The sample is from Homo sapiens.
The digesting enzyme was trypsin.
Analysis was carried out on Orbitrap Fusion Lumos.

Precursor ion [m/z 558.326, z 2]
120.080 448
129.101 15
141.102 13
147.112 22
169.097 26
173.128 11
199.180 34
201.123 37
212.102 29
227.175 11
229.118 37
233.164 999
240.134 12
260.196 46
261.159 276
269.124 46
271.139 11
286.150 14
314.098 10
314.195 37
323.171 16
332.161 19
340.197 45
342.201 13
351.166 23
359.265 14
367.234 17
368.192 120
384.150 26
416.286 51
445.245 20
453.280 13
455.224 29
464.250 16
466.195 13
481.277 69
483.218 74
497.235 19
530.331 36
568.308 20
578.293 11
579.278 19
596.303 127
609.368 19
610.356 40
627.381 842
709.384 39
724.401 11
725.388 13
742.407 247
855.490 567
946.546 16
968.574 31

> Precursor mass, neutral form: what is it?
In daltons, 1114.637, from (m/z − 1.00728) × 2.

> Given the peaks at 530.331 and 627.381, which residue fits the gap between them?
The gap amounts to 97.050; the matching residue is proline (P) at residue mass 97.053.

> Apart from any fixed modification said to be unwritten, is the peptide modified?
None to report.

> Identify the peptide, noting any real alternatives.
* FIIDPNGVIK 0.99

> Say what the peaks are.
147.11 [y1 +K], 260.20 [y2 +I], 359.27 [y3 +V], 416.29 [y4 +G], 530.33 [y5 +N], 627.38 [y6 +P], 314.20 [y6++], 742.41 [y7 +D], 855.49 [y8 +I], 968.57 [y9 +I], 261.16 [b2 +FI], 129.10 [y1-H2O], 610.36 [y6-NH3], 724.40 [y7-H2O], 725.39 [y7-NH3], 568.31 [b5-H2O], 233.16 [a2], 199.18 [internal II-CO], 201.12 [internal ID-CO], 212.10 [internal PN], 227.18 [internal II], 229.12 [internal ID], 269.12 [internal PNG], 271.14 [internal NGV], 342.20 [internal IID], 368.19 [internal PNGV], 384.15 [internal DPNG], 481.28 [internal PNGVI], 120.08 [immonium F]